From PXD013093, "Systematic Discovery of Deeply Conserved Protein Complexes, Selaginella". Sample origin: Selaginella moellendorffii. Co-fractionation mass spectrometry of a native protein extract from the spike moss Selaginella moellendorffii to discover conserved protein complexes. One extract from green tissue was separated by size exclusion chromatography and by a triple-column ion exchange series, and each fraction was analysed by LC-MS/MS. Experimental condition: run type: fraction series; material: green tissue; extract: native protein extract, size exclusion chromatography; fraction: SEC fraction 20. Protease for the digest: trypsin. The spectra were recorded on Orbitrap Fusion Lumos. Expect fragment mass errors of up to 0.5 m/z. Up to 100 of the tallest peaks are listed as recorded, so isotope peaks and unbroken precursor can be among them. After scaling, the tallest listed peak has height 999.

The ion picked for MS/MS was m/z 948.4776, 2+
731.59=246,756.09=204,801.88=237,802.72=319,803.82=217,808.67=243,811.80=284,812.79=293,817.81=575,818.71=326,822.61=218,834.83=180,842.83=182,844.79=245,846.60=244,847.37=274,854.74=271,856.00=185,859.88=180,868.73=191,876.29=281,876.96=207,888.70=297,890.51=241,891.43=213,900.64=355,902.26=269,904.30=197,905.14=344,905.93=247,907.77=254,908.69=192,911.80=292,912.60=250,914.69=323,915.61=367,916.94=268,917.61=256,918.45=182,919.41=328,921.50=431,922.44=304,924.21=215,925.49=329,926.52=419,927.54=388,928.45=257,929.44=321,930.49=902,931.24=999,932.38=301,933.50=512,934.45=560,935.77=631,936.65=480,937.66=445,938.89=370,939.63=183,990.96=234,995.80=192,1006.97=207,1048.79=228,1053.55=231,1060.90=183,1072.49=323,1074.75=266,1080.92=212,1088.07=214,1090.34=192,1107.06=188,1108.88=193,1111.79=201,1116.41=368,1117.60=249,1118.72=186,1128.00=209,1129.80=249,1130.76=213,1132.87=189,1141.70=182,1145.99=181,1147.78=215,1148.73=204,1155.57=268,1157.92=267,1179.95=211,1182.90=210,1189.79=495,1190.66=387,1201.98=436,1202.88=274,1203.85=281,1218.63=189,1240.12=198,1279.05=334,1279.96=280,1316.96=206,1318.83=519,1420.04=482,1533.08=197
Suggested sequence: YVTLTEDETLNVEELK
Confidence: good, 90%
Lower-ranked matches: none found
Molecular formula: C83H134N18O32
Calculated mass: 1894.9412 Da
Precursor mass error: -0.3 ppm
Explained intensity: 14%
Identified fragments:
817.81	y14++
1318.83	y11
1189.79	y10
1420.04	y12
1190.66	y10 isotope
1074.75	y9
731.59	y6
844.79	y7
822.61	b7
1147.78	b10-H2O
1533.08	y13
939.63	prec-H2O++